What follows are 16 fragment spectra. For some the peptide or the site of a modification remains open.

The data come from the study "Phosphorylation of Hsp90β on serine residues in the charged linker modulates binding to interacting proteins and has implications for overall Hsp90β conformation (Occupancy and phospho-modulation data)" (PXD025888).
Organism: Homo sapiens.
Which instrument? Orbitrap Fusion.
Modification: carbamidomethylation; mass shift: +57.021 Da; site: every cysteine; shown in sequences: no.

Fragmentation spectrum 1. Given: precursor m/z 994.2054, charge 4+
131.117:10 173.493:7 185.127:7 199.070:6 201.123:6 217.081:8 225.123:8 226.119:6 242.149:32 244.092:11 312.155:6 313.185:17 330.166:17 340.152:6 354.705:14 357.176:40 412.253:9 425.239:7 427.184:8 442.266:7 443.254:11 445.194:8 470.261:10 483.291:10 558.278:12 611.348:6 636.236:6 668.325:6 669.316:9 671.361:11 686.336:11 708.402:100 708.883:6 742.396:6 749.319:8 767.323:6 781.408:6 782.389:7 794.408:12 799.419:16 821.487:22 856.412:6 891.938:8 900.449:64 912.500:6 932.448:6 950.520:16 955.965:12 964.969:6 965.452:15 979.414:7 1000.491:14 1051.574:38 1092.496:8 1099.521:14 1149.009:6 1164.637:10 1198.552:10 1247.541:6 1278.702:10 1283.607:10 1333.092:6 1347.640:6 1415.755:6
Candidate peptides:
- LQDISELLATGAGLS[Phospho]ES[Phospho]EAEPDGDHNITELPQAVAGR[Label:13C(6)15N(4)] | 0.85
- LQDISELLAT[Phospho]GAGLSES[Phospho]EAEPDGDHNITELPQAVAGR[Label:13C(6)15N(4)] | 0.10
Labelled peaks for the leading candidate: 185.13 (y(1)), 199.07 (int SE-H2O), 201.12 (int IS), 217.08 (int SE), 225.12 (b(2)-NH3), 226.12 (int PQ), 242.15 (b(2)), 244.09 (int QD), 312.16 (int ISE-H2O), 313.19 (y(3)), 330.17 (int ISE), 340.15 (b(3)-NH3), 354.71 (y(7)++), 357.18 (b(3)), 412.25 (y(4)), 427.18 (int EAEP), 442.27 (a(4)), 443.25 (int ISEL), 445.19 (int DISE), 470.26 (b(4)), 483.29 (y(5)), 611.35 (y(6)), 636.24 (int PDGDHN), 668.33 (b(6)-H2O), 686.34 (b(6)), 708.40 (y(7)), 781.41 (b(7)-H2O), 782.39 (b(7)-NH3), 794.41 (y(15)++), 799.42 (b(7)), 821.49 (y(8)), 891.94 (y(17)-NH3++), 900.45 (y(17)++), 912.50 (b(8)), 950.52 (y(9)), 955.97 (y(18)-H2O++), 964.97 (y(18)++), 1000.49 (y(19)++), 1051.57 (y(10)), 1099.52 (y(21)-H3PO4++), 1247.54 (y(23)-H3PO4++), 1278.70 (y(12)), 1415.76 (y(13))

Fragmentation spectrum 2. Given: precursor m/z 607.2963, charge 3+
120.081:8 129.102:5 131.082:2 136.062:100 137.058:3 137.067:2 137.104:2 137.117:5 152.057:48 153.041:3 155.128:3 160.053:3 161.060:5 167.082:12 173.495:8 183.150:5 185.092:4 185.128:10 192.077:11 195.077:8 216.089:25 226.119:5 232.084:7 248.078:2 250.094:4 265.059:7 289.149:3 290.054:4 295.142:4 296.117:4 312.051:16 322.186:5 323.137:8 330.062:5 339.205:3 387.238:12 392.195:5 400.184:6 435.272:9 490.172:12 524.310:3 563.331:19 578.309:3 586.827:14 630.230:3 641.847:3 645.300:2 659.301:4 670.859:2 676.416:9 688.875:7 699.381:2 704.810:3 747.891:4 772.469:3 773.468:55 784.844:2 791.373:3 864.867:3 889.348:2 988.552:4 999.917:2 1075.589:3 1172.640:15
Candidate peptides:
- ASPS[Phospho]PQPSSQPLQIHR[Label:13C(6)15N(4)] | 0.60
- AS[Phospho]PSPQPSSQPLQIHR[Label:13C(6)15N(4)] | 0.40
Labelled peaks for the leading candidate: 131.08 (a(2)), 185.13 (y(1)), 322.19 (y(2)), 339.21 (int QPL), 387.24 (y(6)++), 400.18 (int QPSS), 435.27 (y(3)), 490.17 (int PS[Phospho]PQ), 563.33 (y(4)), 578.31 (y(10)-NH3++), 586.83 (y(10)++), 630.23 (b(6)-H2O), 641.85 (y(11)-H2O++), 676.42 (y(5)), 699.38 (y(12)++), 773.47 (y(6)), 988.55 (y(8)), 1075.59 (y(9)), 1172.64 (y(10))

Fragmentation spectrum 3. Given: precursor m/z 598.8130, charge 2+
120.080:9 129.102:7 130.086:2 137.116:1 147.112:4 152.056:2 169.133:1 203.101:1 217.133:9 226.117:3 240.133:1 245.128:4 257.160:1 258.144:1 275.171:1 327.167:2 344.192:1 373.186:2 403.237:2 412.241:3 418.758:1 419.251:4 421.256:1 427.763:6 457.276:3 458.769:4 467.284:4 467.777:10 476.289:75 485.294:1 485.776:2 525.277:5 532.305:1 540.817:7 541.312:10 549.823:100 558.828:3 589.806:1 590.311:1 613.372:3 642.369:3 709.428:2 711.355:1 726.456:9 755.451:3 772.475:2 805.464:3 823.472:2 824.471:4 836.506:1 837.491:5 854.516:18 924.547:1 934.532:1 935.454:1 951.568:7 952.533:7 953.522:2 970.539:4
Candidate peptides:
- FPQLRLS[Phospho]QK | 0.99
Labelled peaks: 120.08 (imm F), 129.10 (y(1)-H2O), 130.09 (y(1)-NH3), 147.11 (y(1)), 217.13 (a(2)), 226.12 (int PQ), 245.13 (b(2)), 257.16 (y(2)-H2O), 258.14 (y(2)-NH3), 275.17 (y(2)), 344.19 (y(3)-H3PO4), 373.19 (b(3)), 427.76 (y(7)-H3PO4++), 457.28 (y(4)-H3PO4), 476.29 (y(8)-H3PO4++), 525.28 (y(8)++), 549.82 (parent-H3PO4++), 589.81 (parent-H2O++), 590.31 (parent-H2O++ iso1), 613.37 (y(5)-H3PO4), 642.37 (b(5)), 711.36 (y(5)), 726.46 (y(6)-H3PO4), 755.45 (b(6)), 854.52 (y(7)-H3PO4), 935.45 (y(7)-NH3), 951.57 (y(8)-H3PO4)

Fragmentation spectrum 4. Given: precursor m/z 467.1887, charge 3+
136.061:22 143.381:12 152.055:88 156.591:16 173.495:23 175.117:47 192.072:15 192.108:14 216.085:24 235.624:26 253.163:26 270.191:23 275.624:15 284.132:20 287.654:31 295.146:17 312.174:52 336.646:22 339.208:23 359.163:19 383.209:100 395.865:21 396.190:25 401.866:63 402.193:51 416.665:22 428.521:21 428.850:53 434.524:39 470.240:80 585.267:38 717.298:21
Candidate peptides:
- LRS[Phospho]PS[Phospho]NDSAHR | 0.99
Labelled peaks: 156.59 (y(2)++), 175.12 (y(1)), 192.11 (y(3)++), 235.62 (y(4)++), 253.16 (b(2)-NH3), 270.19 (b(2)), 284.13 (y(5)-H2O++), 295.15 (y(2)-NH3), 312.17 (y(2)), 339.21 (b(3)-H3PO4), 383.21 (y(3)), 416.67 (b(7)-H3PO4++), 434.52 (parent-H3PO4+++), 470.24 (y(4)), 585.27 (y(5)), 717.30 (b(6)-H3PO4)

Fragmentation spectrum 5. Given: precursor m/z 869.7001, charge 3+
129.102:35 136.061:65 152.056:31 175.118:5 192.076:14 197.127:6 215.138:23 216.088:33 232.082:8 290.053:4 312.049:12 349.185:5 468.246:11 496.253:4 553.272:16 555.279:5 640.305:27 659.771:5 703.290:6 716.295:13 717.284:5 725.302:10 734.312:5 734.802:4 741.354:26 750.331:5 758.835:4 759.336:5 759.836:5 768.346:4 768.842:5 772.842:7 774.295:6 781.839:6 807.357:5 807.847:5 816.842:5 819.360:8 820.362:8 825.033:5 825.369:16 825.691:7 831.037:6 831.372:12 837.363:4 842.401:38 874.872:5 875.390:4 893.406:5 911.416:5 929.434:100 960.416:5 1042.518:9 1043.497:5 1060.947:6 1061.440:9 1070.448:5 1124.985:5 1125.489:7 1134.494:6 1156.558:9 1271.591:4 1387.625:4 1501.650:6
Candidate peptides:
- EIKDS[Phospho]TSQHDDDNISTTSGFSSR | 0.50
- EIKDSTS[Phospho]QHDDDNISTTSGFSSR | 0.35
- EIKDST[Phospho]SQHDDDNISTTSGFSSR | 0.10
Labelled peaks for the leading candidate: 175.12 (y(1)), 215.14 (a(2)), 349.19 (y(3)), 468.25 (b(4)-H2O), 496.25 (y(4)), 553.27 (y(5)), 555.28 (b(5)-H3PO4), 640.31 (y(6)), 734.31 (b(13)-H3PO4++), 734.80 (b(13)-H3PO4++ iso1), 741.35 (y(7)), 774.30 (b(13)-H2O++), 825.37 (y(8)-NH3), 842.40 (y(8)), 874.87 (y(16)-H2O++), 911.42 (y(9)-H2O), 929.43 (y(9)), 1042.52 (y(10)), 1156.56 (y(11)), 1271.59 (y(12)), 1501.65 (y(14))

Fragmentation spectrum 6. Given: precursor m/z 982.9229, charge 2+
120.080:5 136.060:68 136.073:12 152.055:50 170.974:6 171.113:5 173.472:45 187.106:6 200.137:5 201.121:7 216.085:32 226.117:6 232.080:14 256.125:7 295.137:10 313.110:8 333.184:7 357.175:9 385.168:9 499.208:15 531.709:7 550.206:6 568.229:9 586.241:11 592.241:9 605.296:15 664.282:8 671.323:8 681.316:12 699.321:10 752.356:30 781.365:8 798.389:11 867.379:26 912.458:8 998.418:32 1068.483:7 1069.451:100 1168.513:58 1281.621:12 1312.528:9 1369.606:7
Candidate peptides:
- SVS[Phospho]ENSLVAMDFSGQTGR | 0.50
- S[Phospho]VSENSLVAMDFSGQTGR | 0.30
- SVSENS[Phospho]LVAMDFSGQTGR | 0.20
Labelled peaks for the leading candidate: 120.08 (imm F), 171.11 (int VA), 187.11 (b(2)), 201.12 (int SL), 256.13 (b(3)-H3PO4), 333.18 (y(3)), 385.17 (b(4)-H3PO4), 499.21 (b(5)-H3PO4), 586.24 (b(6)-H3PO4), 605.30 (y(6)), 699.32 (b(7)-H3PO4), 752.36 (y(7)), 798.39 (b(8)-H3PO4), 867.38 (y(8)), 998.42 (y(9)), 1069.45 (y(10)), 1168.51 (y(11)), 1281.62 (y(12))

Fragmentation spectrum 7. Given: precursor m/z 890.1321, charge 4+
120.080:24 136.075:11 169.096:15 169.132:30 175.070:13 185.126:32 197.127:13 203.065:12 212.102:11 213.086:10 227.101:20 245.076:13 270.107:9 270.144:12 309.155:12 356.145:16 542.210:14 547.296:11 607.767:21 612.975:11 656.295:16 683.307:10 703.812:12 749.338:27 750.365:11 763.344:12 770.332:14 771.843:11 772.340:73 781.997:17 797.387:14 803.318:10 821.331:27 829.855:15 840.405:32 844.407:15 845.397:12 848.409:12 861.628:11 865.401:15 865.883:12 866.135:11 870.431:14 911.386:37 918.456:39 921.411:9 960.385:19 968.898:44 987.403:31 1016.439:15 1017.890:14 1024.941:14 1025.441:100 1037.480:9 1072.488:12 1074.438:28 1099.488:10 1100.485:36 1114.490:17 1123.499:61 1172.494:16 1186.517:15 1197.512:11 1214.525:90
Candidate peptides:
- DSFDDR[Label:13C(6)15N(4)]GPSLNPVLDYDHGSR[Label:13C(6)15N(4)]S[Phospho]QESGYYDR[Label:13C(6)15N(4)] | 0.45
- DSFDDR[Label:13C(6)15N(4)]GPSLNPVLDYDHGS[Phospho]R[Label:13C(6)15N(4)]SQESGYYDR[Label:13C(6)15N(4)] | 0.45
- DSFDDR[Label:13C(6)15N(4)]GPSLNPVLDYDHGSR[Label:13C(6)15N(4)]SQES[Phospho]GYYDR[Label:13C(6)15N(4)] | 0.05
Labelled peaks for the leading candidate: 120.08 (imm F), 136.08 (imm Y), 169.13 (int PV-CO), 175.07 (a(2)), 185.13 (y(1)), 197.13 (int PV), 203.07 (b(2)), 212.10 (int NP), 607.77 (b(11)++), 656.30 (b(12)++), 683.31 (y(5)), 703.81 (y(12)-H3PO4++), 770.33 (y(6)), 772.34 (y(13)-H3PO4++), 782.00 (y(19)+++), 803.32 (b(7)), 821.33 (y(13)++), 829.86 (y(14)-H3PO4++), 911.39 (y(15)-H3PO4++), 960.39 (y(15)++), 968.90 (y(16)-H3PO4++), 987.40 (b(9)), 1017.89 (y(16)++), 1025.44 (y(17)-H3PO4++), 1072.49 (a(10)), 1074.44 (y(17)++), 1099.49 (b(20)++), 1100.49 (b(10)), 1123.50 (y(19)-H3PO4++), 1172.49 (y(19)++), 1186.52 (parent+++), 1197.51 (b(11)-NH3), 1214.53 (b(11))

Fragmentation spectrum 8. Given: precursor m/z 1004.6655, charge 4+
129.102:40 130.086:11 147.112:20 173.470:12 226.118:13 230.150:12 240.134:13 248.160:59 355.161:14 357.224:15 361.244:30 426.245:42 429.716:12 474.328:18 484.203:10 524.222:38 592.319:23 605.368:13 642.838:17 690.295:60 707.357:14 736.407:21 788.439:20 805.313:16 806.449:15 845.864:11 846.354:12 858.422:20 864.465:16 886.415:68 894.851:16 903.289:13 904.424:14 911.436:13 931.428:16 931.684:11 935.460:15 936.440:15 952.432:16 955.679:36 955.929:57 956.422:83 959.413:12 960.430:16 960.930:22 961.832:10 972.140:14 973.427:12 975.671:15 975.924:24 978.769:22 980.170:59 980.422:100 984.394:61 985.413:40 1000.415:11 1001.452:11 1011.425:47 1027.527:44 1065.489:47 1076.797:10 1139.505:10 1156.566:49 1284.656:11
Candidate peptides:
- VTRS[Phospho]PS[Phospho]PVPQEEHS[Phospho]DPEMTEEEKEYQMMLLTK | 0.95
Labelled peaks: 129.10 (y(1)-H2O), 130.09 (y(1)-NH3), 147.11 (y(1)), 226.12 (int PQ), 230.15 (y(2)-H2O), 248.16 (y(2)), 355.16 (int PQE), 357.22 (b(3)), 361.24 (y(3)), 426.25 (b(4)-H3PO4), 474.33 (y(4)), 484.20 (int PQEE), 524.22 (b(4)), 605.37 (y(5)), 642.84 (y(10)++), 690.30 (b(6)-H3PO4), 707.36 (y(11)++), 736.41 (y(6)), 864.47 (y(7)), 886.42 (b(8)-H3PO4), 894.85 (b(15)-H3PO4++), 980.17 (parent-H3PO4++++), 980.42 (parent-H3PO4++++ iso1), 984.39 (b(8)), 985.41 (b(8) iso1), 1000.42 (parent-NH3++++), 1011.43 (y(24)+++), 1027.53 (y(8)), 1065.49 (y(17)++), 1076.80 (y(26)+++), 1156.57 (y(9)), 1284.66 (y(10))

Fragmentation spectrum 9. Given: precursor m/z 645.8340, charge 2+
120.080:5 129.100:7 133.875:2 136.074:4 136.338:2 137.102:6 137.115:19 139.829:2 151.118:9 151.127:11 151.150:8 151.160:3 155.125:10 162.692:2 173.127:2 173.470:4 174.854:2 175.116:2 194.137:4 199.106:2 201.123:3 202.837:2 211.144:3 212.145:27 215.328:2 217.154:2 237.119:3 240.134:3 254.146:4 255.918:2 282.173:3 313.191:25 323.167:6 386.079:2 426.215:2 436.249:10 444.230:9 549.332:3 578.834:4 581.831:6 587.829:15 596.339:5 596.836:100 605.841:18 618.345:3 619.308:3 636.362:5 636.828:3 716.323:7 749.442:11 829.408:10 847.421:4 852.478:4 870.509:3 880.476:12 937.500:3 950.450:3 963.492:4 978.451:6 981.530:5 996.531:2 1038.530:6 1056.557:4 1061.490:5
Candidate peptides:
- R[Label:13C(6)15N(4)]SS[Phospho]LLSLMTGK[Label:13C(6)15N(2)] | 0.95
Labelled peaks: 137.12 (y(1)-H2O), 155.13 (y(1)), 173.13 (int LS-CO), 194.14 (y(2)-H2O), 201.12 (int LS), 212.15 (y(2)), 237.12 (b(2)-NH3), 254.15 (b(2)), 313.19 (y(3)), 323.17 (b(3)-H3PO4), 426.22 (y(4)-H2O), 436.25 (b(4)-H3PO4), 444.23 (y(4)), 549.33 (b(5)-H3PO4), 596.84 (parent-H3PO4++), 636.36 (b(6)-H3PO4), 716.32 (b(6)-H2O), 749.44 (b(7)-H3PO4), 829.41 (b(7)-H2O), 847.42 (b(7)), 870.51 (y(8)), 880.48 (b(8)-H3PO4), 978.45 (b(8)), 981.53 (b(9)-H3PO4), 1061.49 (b(9)-H2O)

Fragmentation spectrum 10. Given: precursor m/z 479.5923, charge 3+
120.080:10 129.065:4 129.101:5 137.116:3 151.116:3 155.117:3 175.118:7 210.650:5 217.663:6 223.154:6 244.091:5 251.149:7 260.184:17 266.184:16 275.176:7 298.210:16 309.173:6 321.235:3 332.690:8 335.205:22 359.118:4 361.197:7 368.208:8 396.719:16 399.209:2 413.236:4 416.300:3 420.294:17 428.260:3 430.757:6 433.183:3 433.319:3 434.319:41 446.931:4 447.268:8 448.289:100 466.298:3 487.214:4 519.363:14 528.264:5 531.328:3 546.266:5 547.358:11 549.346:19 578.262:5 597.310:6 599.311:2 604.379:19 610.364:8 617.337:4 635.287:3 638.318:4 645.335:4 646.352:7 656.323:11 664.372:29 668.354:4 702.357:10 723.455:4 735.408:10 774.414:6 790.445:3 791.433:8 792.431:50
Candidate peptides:
- R[Label:13C(6)15N(4)]VS[Phospho]LVGADDLR[Label:13C(6)15N(4)]K[Label:13C(6)15N(2)] | 0.99
Labelled peaks: 129.07 (int GA), 137.12 (y(1)-H2O), 217.66 (y(3)++), 244.09 (int GAD), 266.18 (b(2)), 275.18 (y(4)++), 321.24 (y(2)), 332.69 (y(5)++), 335.21 (b(3)-H3PO4), 359.12 (int GADD), 368.21 (y(6)++), 396.72 (y(7)++), 433.18 (b(3)), 434.32 (y(3)), 446.93 (parent-H3PO4+++), 448.29 (b(4)-H3PO4), 531.33 (y(4)-H2O), 546.27 (b(4)), 547.36 (b(5)-H3PO4), 549.35 (y(4)), 604.38 (b(6)-H3PO4), 617.34 (a(5)), 645.34 (b(5)), 664.37 (y(5)), 702.36 (b(6)), 735.41 (y(6)), 774.41 (y(7)-H2O), 790.45 (b(8)-H3PO4), 792.43 (y(7))

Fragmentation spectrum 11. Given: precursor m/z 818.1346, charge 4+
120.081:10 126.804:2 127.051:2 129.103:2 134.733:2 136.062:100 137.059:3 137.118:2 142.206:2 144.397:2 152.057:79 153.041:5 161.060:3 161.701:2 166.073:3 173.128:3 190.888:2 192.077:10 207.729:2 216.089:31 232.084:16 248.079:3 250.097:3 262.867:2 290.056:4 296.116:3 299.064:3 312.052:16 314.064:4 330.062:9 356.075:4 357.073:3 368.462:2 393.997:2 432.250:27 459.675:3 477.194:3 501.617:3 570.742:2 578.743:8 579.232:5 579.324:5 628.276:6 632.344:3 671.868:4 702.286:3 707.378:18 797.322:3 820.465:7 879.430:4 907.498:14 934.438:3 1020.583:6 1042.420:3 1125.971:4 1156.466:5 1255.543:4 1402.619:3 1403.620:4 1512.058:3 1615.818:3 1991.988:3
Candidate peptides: not identified

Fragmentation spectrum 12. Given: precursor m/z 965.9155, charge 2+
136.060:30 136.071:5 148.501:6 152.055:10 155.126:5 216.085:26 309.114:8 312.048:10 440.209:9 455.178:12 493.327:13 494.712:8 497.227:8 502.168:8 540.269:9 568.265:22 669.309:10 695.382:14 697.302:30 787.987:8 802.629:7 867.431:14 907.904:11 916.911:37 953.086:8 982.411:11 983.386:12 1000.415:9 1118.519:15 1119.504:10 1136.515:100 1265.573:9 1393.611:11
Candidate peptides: not identified

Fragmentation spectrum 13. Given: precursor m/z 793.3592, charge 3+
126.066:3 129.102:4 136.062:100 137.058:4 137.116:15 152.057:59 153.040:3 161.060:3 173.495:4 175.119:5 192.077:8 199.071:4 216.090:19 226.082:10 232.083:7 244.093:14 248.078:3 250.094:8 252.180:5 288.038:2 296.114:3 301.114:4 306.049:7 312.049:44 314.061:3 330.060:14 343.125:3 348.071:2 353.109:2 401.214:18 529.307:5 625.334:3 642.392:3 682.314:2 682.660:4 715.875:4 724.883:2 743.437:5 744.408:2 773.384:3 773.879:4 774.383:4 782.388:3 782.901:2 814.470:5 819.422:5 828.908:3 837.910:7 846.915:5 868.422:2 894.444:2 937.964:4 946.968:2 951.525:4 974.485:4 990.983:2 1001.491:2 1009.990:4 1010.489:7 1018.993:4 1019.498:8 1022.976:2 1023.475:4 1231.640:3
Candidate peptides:
- NEGSSIEDAQTS[Phospho]QHATLKPER | 0.75
- NEGSSIEDAQT[Phospho]SQHATLKPER | 0.25
Labelled peaks for the leading candidate: 175.12 (y(1)), 226.08 (b(2)-H2O), 244.09 (b(2)), 301.11 (b(3)), 401.21 (y(3)), 529.31 (y(4)), 625.33 (y(11)-H3PO4++), 642.39 (y(5)), 724.88 (y(13)-H3PO4++), 743.44 (y(6)), 773.88 (y(13)++), 774.38 (y(13)++ iso1), 782.39 (y(14)-H3PO4++), 782.90 (y(14)-H3PO4++ iso1), 814.47 (y(7)), 846.92 (y(15)-H3PO4++), 946.97 (y(17)-H3PO4++), 951.53 (y(8)), 1018.99 (y(19)-H3PO4++), 1019.50 (y(19)-H3PO4++ iso1)

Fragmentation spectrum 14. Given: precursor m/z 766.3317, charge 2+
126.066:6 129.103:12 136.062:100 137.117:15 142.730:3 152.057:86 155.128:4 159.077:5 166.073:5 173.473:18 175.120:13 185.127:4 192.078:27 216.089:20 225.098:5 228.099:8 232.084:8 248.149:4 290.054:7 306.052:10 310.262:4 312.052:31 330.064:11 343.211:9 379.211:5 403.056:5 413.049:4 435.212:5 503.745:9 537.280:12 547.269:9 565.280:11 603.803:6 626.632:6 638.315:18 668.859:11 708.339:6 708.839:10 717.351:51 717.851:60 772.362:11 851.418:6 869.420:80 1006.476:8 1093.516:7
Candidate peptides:
- SAS[Phospho]LSHPGGEGEPAR | 0.95
Labelled peaks: 159.08 (b(2)), 175.12 (y(1)), 228.10 (b(3)-H3PO4), 343.21 (y(3)), 435.21 (y(9)++), 503.75 (y(10)++), 547.27 (y(11)++), 565.28 (b(6)-H3PO4), 603.80 (y(12)++), 638.32 (y(13)-H3PO4++), 717.35 (parent-H3PO4++), 717.85 (parent-H3PO4++ iso1), 772.36 (y(8)), 851.42 (y(9)-H2O), 869.42 (y(9)), 1006.48 (y(10)), 1093.52 (y(11))

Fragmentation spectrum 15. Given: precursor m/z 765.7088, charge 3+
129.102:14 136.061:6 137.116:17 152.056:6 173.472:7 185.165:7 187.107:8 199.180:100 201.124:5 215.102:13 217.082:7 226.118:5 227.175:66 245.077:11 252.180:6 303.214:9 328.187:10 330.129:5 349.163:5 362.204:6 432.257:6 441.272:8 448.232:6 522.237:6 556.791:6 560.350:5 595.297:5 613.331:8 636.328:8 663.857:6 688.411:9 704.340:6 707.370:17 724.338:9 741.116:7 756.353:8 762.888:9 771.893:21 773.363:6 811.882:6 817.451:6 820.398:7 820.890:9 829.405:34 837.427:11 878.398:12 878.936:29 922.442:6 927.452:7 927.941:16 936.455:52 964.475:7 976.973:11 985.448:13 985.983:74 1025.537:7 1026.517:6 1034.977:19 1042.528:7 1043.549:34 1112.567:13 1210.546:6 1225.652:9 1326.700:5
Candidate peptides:
- LLVDVDESTLS[Phospho]PEEQKERK | 0.99
Labelled peaks: 129.10 (y(1)-H2O), 187.11 (int VD-CO), 199.18 (a(2)), 215.10 (int VD), 217.08 (int ES), 227.18 (b(2)), 245.08 (int DE), 303.21 (y(2)), 328.19 (int LVD), 330.13 (int DVD), 432.26 (y(3)), 441.27 (b(4)), 556.79 (y(9)-H3PO4++), 560.35 (y(4)), 613.33 (y(10)-H3PO4++), 663.86 (y(11)-H3PO4++), 688.41 (y(5)), 707.37 (y(12)-H3PO4++), 756.35 (y(12)++), 771.89 (y(13)-H3PO4++), 811.88 (y(13)-H2O++), 817.45 (y(6)), 820.89 (y(13)++), 829.41 (y(14)-H3PO4++), 878.40 (y(14)++), 878.94 (y(15)-H3PO4++), 936.46 (y(16)-H3PO4++), 985.45 (y(16)++), 985.98 (y(17)-H3PO4++), 1025.54 (y(8)-H2O), 1026.52 (y(8)-NH3), 1034.98 (y(17)++), 1042.53 (y(18)-H3PO4++), 1043.55 (y(8)), 1112.57 (y(9)-H3PO4), 1210.55 (y(9)), 1225.65 (y(10)-H3PO4), 1326.70 (y(11)-H3PO4)

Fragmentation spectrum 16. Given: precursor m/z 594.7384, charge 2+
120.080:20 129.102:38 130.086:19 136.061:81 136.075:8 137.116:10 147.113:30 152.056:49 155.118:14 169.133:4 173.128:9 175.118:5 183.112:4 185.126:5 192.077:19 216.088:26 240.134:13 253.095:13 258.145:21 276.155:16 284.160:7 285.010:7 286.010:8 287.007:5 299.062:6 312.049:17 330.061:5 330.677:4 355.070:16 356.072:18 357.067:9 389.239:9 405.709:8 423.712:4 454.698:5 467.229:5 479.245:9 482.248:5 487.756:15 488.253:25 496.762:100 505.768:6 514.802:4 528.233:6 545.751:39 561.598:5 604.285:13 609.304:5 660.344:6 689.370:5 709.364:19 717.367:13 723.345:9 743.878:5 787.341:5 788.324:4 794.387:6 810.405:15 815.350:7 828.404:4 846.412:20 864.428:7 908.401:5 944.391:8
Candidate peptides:
- S[Phospho]LTNS[Phospho]HLEK | 0.98
Labelled peaks: 129.10 (y(1)-H2O), 130.09 (y(1)-NH3), 147.11 (y(1)), 183.11 (b(2)-H3PO4), 253.10 (a(2)), 258.15 (y(2)-H2O), 276.16 (y(2)), 284.16 (b(3)-H3PO4), 389.24 (y(3)), 405.71 (y(7)-H3PO4++), 454.70 (y(7)++), 545.75 (parent-H3PO4++), 709.36 (y(6)-H3PO4), 810.41 (y(7)-H3PO4), 815.35 (b(7)-H3PO4), 944.39 (b(8)-H3PO4)